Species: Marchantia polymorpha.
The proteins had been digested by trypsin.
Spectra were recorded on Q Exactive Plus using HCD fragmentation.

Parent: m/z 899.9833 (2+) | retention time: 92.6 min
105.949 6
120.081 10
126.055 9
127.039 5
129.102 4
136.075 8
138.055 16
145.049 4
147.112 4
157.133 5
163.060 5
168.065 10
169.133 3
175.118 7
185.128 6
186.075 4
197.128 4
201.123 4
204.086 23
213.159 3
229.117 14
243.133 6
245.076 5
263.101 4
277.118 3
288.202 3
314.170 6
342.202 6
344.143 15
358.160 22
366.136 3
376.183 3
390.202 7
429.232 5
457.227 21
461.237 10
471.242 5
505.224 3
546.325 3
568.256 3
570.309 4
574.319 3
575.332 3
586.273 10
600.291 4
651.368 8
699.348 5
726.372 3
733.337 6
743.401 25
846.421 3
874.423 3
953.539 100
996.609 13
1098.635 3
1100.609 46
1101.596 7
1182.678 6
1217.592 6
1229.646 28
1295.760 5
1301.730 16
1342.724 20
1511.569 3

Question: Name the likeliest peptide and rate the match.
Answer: IDEVLEFPIPTLQER, near certain

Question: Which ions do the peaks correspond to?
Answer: 120.081 = imm F, 175.118 = y1, 201.123 = a2, 213.159 = VL internal, 229.117 = b2, 243.133 = LE internal, 245.076 = DE internal, 277.118 = EF internal, 342.202 = EVL internal, 344.143 = DEV internal, 358.160 = b3, 390.202 = LEF internal, 429.232 = a4, 457.227 = b4, 471.242 = EVLE internal, 570.309 = b5, 699.348 = b6, 726.372 = y6-NH3, 743.401 = y6, 846.421 = b7, 953.539 = y8, 1100.609 = y9, 1229.646 = y10, 1342.724 = y11

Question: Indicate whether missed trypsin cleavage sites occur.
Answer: None present.

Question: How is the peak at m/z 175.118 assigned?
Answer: Ion y1 is the peak at m/z 175.118: the last residue (R), charge 1+.

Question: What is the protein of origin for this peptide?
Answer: AAA+ ATPase domain-containing protein (AXG93_1154s1590, A0A176WS87), residues 507 to 521; it is shared, with other genes numbering 1.

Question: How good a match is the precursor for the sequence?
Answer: From the calculated m/z, 899.9829, an error of +0.4 ppm follows.